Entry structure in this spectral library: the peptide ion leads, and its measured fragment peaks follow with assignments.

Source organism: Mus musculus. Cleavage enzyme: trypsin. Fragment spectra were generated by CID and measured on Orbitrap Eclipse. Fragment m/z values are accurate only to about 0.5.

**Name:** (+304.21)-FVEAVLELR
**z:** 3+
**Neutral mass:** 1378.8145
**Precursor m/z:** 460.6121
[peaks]
171.0 12 / 175.1 22 y1 / 243.2 12 / 265.6 54 y4^2 / 276.2 22
288.2 114 y2 / 315.3 120 y5^2 / 340.7 113 b3^2 / 350.8 110 y6^2 / 367.3 10
376.3 480 b4^2 / 406.4 14 / 412.1 17 / 415.5 42 y7^2 / 417.4 416 y3
418.4 46 y3 iso1 / 425.8 999 b5^2 / 452.3 54 b1 / 453.2 10 b1 iso1 / 482.5 345 b6^2
512.6 11 / 530.5 894 y4 / 531.9 14 / 547.0 119 b7^2 / 551.5 95 b2
603.4 52 b8^2 / 629.5 184 y5 / 630.7 36 / 680.4 177 b3 / 681.3 42 b3 iso1
700.6 114 y6 / 750.9 14 / 751.6 389 b4 / 752.5 66 b4 iso1 / 753.5 11
829.5 20 / 850.6 100 b5 / 851.5 22 b5 iso1
$$$$
Est. probability: 0.99

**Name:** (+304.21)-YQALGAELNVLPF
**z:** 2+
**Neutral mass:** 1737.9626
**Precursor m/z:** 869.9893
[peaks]
263.1 263 y2 / 376.2 121 y3 / 451.4 31 / 461.5 20 / 489.2 58
519.4 23 / 552.7 24 / 575.9 57 / 632.8 59 / 652.3 99
652.9 20 / 654.4 27 / 658.2 48 / 673.4 30 / 682.0 37
682.4 999 / 683.0 131 / 683.5 43 / 691.9 32 / 701.2 391
702.2 71 / 707.5 21 / 724.2 20 / 729.8 28 / 730.5 75
739.0 600 / 739.7 82 / 761.4 19 / 778.2 20 / 780.5 34 b4
787.5 23 / 812.2 20 / 815.6 26 / 822.8 26 / 823.5 37
826.3 37 / 832.3 196 / 836.9 26 / 849.1 21 / 850.6 22
879.6 23 / 908.6 41 b6 / 922.4 42 / 934.1 21 / 936.3 256
959.6 47 y9 / 977.7 236 / 986.4 36 / 987.1 84 / 1000.4 24
1037.6 64 b7 / 1051.4 417 / 1060.3 486 / 1061.3 27 / 1092.5 21
1150.7 66 b8 / 1182.6 22 / 1226.0 20 / 1264.7 43 b9 / 1363.8 280 b10
1364.9 21 b10 iso1 / 1476.4 63 / 1476.9 819 b11 / 1477.8 176 b11 iso1
$$$$
Est. probability: 0.99

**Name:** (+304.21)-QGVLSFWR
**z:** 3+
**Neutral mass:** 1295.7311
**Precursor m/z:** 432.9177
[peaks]
175.1 16 / 201.1 27 / 207.2 19 / 217.2 24 / 245.7 35
254.7 26 y3^2 / 272.7 73 / 281.2 505 / 282.0 45 / 283.0 23
293.8 20 / 294.6 11 / 295.2 707 b3^2 / 296.0 29 / 298.3 174 y4^2
322.4 19 / 342.9 13 / 345.8 148 y5-18^2 / 351.9 681 b4^2 / 354.9 740 y5^2
356.0 19 / 361.3 164 y2 / 362.2 22 y2 iso1 / 367.3 17 / 381.4 32
386.3 72 b5-18^2 / 395.4 387 b5^2 / 404.3 26 y6^2 / 405.3 77 a1 / 414.8 25
418.6 17 / 421.2 193 / 423.8 127 y7-18^2 / 427.1 53 / 451.5 79
460.0 118 b6-18^2 / 469.0 29 b6^2 / 489.3 20 / 490.4 497 b2 / 491.4 49 b2 iso1
508.5 333 y3 / 509.8 11 / 561.8 34 b7^2 / 564.7 12 / 565.5 11
572.5 13 / 577.4 10 / 588.2 26 / 589.5 999 b3 / 590.9 33
594.8 26 / 595.6 900 / 597.1 16 / 605.4 11 / 690.5 174 y5-18
691.5 44 y5-18 iso1 / 702.5 105 b4 / 703.5 15 b4 iso1 / 708.4 673 y5 / 709.5 177 y5 iso1
733.5 26 / 771.5 37 / 789.6 16
$$$$
Est. probability: 0.99